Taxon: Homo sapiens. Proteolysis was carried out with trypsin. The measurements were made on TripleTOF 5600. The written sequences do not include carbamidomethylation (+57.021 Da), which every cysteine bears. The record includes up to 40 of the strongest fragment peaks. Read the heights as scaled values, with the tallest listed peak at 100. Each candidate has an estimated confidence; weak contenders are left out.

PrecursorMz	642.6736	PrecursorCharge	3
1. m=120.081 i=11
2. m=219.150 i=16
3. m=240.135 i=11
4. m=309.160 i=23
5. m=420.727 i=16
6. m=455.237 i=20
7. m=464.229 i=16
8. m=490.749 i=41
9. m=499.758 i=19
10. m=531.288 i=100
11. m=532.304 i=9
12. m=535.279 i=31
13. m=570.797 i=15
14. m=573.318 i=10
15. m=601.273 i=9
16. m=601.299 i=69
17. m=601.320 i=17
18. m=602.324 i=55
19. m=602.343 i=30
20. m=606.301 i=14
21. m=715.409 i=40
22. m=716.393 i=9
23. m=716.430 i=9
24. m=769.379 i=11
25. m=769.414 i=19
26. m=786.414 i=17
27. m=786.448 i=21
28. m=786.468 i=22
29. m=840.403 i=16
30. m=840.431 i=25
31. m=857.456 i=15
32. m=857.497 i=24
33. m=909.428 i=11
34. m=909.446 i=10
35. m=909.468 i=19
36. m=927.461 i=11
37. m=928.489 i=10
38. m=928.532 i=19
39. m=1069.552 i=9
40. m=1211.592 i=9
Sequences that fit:
1) RSGASAAPAASAAAALAPSATR | fairly high
PTMs: none
Chemical formula: C79H136N28O28
Theoretical neutral mass: 1925.0079 Da
Mass error: -4.6 ppm
Bond coverage: 9 of 21
Protein match: Isoform 3 of Centromere protein V (CENPV, Q7Z7K6-3)
Protein positions: 17-38
Neutral mass: 1924.999 Da
Explained peaks: 240.135 (internal AAP), 420.727 (b10 2+), 455.237 (b11-H2O 2+), 464.229 (b11 2+), 490.749 (b12-H2O 2+), 499.758 (b12 2+), 531.288 (y5), 535.279 (b13 2+), 570.797 (b14 2+), 601.299 (b7), 602.324 (y6), 606.301 (b15 2+), 715.409 (y7), 769.414 (y8-NH3), 786.448 (y8), 840.431 (b10), 857.497 (y9), 909.446 (b11-H2O), 927.461 (b11), 928.532 (y10), 1069.552 (b13), 1211.592 (b15)